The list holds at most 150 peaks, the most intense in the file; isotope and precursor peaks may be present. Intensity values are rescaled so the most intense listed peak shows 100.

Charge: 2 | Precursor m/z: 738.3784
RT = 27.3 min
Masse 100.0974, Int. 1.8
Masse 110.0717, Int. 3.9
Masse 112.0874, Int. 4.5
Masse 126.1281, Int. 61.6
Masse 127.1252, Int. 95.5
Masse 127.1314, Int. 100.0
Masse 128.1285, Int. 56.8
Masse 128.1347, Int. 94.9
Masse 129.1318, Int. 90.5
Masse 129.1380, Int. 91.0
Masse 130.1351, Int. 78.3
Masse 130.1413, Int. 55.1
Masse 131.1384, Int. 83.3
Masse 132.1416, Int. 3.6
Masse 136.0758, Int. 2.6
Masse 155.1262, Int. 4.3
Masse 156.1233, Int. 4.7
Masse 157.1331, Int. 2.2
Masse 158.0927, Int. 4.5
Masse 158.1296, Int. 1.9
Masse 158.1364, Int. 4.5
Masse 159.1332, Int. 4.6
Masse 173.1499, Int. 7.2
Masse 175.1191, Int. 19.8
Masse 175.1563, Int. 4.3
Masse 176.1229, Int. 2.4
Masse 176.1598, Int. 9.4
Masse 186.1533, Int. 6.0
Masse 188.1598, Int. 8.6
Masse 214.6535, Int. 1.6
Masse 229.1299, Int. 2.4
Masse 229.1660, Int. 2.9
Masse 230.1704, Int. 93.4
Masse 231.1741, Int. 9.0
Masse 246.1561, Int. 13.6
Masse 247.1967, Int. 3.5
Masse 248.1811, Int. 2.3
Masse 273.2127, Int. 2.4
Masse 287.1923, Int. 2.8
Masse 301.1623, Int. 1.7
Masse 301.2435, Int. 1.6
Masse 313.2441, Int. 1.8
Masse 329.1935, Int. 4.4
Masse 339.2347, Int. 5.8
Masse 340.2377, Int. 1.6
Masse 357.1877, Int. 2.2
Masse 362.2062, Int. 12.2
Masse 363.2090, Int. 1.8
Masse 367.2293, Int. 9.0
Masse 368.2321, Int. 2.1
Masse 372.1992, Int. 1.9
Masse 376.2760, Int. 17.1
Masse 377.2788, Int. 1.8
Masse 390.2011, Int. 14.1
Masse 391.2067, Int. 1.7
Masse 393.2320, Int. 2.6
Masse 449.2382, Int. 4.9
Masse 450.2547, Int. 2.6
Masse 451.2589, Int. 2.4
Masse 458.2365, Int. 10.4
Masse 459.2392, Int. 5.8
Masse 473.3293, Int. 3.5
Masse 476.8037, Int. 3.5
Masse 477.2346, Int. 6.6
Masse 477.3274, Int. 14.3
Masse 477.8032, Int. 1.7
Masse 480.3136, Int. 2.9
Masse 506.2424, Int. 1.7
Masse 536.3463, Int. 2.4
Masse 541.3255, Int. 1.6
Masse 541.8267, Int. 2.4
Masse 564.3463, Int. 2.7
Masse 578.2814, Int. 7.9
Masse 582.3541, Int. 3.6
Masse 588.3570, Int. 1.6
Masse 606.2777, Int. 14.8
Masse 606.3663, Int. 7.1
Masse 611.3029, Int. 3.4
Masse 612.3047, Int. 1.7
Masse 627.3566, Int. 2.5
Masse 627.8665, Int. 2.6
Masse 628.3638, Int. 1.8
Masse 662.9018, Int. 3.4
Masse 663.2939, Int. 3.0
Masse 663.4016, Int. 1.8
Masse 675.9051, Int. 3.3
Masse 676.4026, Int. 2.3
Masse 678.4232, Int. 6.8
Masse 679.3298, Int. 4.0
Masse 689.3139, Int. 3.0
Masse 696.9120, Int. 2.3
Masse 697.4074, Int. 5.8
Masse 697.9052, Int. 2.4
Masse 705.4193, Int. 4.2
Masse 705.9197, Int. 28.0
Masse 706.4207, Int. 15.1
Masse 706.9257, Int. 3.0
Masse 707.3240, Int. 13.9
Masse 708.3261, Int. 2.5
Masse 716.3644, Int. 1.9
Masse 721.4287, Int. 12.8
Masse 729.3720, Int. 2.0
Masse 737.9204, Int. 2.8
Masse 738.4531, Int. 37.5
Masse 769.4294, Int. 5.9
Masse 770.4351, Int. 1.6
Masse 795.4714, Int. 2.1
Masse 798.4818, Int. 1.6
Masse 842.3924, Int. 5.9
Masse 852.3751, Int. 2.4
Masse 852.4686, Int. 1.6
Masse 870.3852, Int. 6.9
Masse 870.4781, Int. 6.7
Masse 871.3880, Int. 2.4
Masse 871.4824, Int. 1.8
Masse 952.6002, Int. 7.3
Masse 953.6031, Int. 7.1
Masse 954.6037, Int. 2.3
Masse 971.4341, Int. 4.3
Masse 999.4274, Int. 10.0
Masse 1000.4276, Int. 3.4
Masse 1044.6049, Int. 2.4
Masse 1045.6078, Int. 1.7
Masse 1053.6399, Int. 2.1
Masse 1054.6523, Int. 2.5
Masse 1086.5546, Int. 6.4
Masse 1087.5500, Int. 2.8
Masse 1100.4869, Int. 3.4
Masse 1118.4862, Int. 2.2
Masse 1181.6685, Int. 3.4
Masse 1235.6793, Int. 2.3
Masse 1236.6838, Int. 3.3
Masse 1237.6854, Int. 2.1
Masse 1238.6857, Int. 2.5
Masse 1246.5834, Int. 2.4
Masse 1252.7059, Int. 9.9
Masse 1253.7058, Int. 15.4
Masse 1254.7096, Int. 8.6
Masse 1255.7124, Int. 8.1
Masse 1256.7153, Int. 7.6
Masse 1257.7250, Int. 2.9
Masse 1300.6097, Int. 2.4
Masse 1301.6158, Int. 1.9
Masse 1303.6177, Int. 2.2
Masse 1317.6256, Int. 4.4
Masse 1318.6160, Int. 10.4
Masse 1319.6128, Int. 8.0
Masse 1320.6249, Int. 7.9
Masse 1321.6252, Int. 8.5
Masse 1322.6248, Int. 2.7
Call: [TMT6plex]-C[Carbamidomethyl]SETYETK[TMT6plex], confident
Modified residues: a TMT 6/10/11-plex tag on the N-terminus, carbamidomethylation on C1 and a TMT 6/10/11-plex tag on K8
Formula: C57[13C]8H104N12[15N]2O22S
Calculated monoisotopic mass: 1474.7379 Da
Precursor error: +2.9 ppm
Explained intensity: 69%
Neutral mass: 1474.742 Da
Interpreted peaks: {"127.1314": "reporter ion", "127.1252": "reporter ion", "128.1347": "reporter ion", "230.1704": "intact tag", "129.1380": "reporter ion", "129.1318": "reporter ion", "131.1384": "reporter ion", "130.1351": "reporter ion", "126.1281": "reporter ion", "128.1285": "reporter ion", "130.1413": "reporter ion", "376.2760": "y1", "606.2777": "b3", "477.3274": "y2", "390.2011": "b1", "707.3240": "b4", "362.2062": "a1", "999.4274": "b6", "231.1741": "intact tag iso1", "578.2814": "a3", "606.3663": "y3", "870.3852": "b5", "870.4781": "y5", "477.2346": "b2", "1086.5546": "y7", "769.4294": "y4", "842.3924": "a5", "449.2382": "a2", "971.4341": "a6", "679.3298": "a4", "132.1416": "reporter ion iso1", "1000.4276": "b6 iso1", "1100.4869": "b7", "689.3139": "b4-18", "1087.5500": "y7 iso1", "136.0758": "imm(Y)", "708.3261": "b4 iso1", "871.3880": "b5 iso1", "852.3751": "b5-18", "729.3720": "precursor-18^2", "377.2788": "y1 iso1", "871.4824": "y5 iso1", "363.2090": "a1 iso1", "391.2067": "b1 iso1", "588.3570": "y3-18", "770.4351": "y4 iso1", "852.4686": "y5-18"}

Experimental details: Sample source (organism): Mus musculus. Conditions of this sample: material: skeletal muscle. The digestion used trypsin. Spectrometer: Q Exactive HF.